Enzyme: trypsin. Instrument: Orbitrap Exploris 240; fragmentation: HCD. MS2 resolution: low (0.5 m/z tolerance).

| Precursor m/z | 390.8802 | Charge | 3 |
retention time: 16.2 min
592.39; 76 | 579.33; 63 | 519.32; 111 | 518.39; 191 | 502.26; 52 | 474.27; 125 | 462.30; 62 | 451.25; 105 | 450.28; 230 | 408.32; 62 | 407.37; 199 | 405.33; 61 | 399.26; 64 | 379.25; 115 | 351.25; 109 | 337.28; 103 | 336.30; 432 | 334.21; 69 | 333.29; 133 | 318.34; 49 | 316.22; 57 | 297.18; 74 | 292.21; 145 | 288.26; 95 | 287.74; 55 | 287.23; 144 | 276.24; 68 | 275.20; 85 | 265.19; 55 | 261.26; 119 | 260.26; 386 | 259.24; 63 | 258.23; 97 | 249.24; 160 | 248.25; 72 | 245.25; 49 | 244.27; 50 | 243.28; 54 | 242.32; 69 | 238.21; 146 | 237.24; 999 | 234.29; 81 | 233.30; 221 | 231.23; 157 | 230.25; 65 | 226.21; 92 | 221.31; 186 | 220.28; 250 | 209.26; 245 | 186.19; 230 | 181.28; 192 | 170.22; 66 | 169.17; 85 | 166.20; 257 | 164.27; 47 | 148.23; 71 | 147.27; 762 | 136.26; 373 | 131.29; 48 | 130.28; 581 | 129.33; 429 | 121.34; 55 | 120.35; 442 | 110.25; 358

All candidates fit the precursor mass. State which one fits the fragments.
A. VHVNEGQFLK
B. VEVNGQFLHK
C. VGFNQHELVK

Choice A (VHVNEGQFLK). The number of matched b and y ions is 10 for A, 2 for B and 2 for C.

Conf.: almost certain
Ion assignments: y1 (147.27), y2 (260.26), y3 (407.37), y5 (592.39), b2 (237.24), b3 (336.30), b4 (450.28), b5 (579.33), y2-H2O (242.32), y4-NH3 (518.39), a2 (209.26), imm(H) (110.25), imm(F) (120.35), y3 13C (408.32)